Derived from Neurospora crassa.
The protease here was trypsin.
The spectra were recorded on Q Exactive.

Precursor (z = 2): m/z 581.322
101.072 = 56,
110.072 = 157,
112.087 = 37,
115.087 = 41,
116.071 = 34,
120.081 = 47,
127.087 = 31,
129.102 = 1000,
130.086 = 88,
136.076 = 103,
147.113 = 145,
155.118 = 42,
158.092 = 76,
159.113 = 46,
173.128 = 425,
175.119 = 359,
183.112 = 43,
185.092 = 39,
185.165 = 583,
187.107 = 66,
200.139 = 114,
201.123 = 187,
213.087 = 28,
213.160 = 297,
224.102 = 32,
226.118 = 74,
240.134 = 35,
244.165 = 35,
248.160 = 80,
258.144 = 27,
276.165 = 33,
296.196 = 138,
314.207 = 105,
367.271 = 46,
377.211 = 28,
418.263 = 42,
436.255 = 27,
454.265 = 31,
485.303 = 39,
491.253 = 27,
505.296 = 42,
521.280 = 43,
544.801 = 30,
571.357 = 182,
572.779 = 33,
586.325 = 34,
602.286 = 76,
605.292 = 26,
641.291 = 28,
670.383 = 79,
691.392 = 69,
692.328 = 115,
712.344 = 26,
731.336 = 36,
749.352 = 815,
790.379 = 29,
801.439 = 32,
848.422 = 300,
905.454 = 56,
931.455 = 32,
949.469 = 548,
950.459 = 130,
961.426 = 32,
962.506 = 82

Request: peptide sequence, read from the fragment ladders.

From precursor m/z 581.322 and charge 2+, the neutral mass comes to 1160.629 Da.

y series, read from the C-terminus, starting from water plus a proton (19.018):
y1 175.119: +156.101 = R
y2 276.165: +101.046 = T
y3 377.211: +101.046 = T
y4 491.253: +114.042 = N
y5 605.292: +114.039 = N
y6 692.328: +87.036 = S
y7 749.352: +57.024 = G
y8 848.422: +99.070 = V
y9 949.469: +101.047 = T
Spacing between the final y ion and MH+: 212.17 = a gap consistent with L/I + V

The b ladder begins at 1.007 (a proton) and is read from the N-terminus:
b2 213.160: +212.153 = a gap consistent with L/I + V
b3 314.207: +101.047 = T

These steps get as far as (212.153 Da)TVGSNNTTR, leaving the gaps open.

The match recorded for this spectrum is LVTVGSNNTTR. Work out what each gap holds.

LV accounts for the 212.153 gap (calc. 212.152).
Calculated mass 1160.615 Da; observed 1160.629 Da.

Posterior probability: 90%
Assigned peaks: immonium R-NH3 (112.09), y1-NH3 (158.09), internal VT-CO (173.13), y1 (175.12), internal VT-H2O (183.11), a2 (185.17), internal VT (201.12), b2 (213.16), internal TVG-H2O (240.13), internal TVG (258.14), y2 (276.17), b3-H2O (296.20), b3 (314.21), y3 (377.21), y4 (491.25), y5 (605.29), y6 (692.33), y7-H2O (731.34), y7 (749.35), y8 (848.42), y9-H2O (931.46), y9 (949.47)